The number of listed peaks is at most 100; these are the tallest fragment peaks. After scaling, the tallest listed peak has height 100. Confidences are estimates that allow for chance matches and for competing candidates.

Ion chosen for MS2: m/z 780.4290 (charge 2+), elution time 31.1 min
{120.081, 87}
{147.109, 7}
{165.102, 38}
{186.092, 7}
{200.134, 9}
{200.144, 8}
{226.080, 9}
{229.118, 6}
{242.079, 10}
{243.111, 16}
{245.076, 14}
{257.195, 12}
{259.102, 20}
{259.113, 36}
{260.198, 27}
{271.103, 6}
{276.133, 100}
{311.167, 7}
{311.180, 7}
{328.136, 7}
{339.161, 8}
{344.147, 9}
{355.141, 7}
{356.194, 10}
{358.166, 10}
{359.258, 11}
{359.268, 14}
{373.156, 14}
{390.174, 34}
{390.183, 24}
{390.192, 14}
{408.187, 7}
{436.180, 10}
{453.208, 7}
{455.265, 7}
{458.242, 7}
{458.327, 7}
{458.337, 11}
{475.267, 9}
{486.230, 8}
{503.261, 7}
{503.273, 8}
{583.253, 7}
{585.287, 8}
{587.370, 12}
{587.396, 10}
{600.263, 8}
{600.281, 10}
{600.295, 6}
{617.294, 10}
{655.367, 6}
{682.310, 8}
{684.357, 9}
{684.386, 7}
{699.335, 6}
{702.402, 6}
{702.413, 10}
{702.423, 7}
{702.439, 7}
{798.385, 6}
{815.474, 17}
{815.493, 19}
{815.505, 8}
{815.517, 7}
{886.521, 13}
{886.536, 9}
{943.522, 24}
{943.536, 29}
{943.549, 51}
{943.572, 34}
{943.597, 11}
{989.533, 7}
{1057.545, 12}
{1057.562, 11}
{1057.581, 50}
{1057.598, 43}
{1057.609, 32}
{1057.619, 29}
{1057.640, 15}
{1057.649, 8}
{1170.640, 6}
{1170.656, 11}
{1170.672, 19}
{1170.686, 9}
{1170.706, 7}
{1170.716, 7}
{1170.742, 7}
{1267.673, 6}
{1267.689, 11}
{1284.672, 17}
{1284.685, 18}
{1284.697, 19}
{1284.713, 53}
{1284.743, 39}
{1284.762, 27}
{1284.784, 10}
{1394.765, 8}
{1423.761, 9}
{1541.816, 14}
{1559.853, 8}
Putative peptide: FQNLNGALDEVVLK
Confidence: confident
Mods: none | Chemical formula: C70H114N18O22 | Error: +5.1 ppm | Matched intensity: 44% | Protein match: Multifunctional procollagen lysine hydroxylase and glycosyltransferase LH3 (PLOD3, O60568) | Species: Homo sapiens | Residues the ladder does not order: F1-Q2
Marked peaks:
147.109 → y1
260.198 → y2
359.268 → y3
458.337 → y4
587.370 → y5
702.402 → y6
815.493 → y7
886.521 → y8
943.549 → y9
1057.581 → y10
1170.672 → y11
1284.713 → y12
276.133 → b2
390.174 → b3
503.261 → b4
617.294 → b5
684.386 → y6-H2O
1267.689 → y12-NH3
1394.765 → y13-H2O
259.113 → b2-NH3
373.156 → b3-NH3
486.230 → b4-NH3
600.281 → b5-NH3
475.267 → a4
1559.853 → precursor
243.111 → int NGA
344.147 → int DEV
356.194 → int QNL
358.166 → int LDE
120.081 → imm(F)

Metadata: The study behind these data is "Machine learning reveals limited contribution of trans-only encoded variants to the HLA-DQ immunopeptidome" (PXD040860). The origin of the sample is Homo sapiens. Sample details: run type: fraction series; strain: IHW09063; material: HLA-homozygous B lymphoblastoid cells; medium: RPMI with 15% fetal bovine serum and sodium pyruvate; extract: HLA-DQ-bound peptides (SPVL3 antibody affinity eluate); fraction: RP-HPLC fraction 23. Undigested sample; no protease applied. The instrument in this experiment was TripleTOF 5600.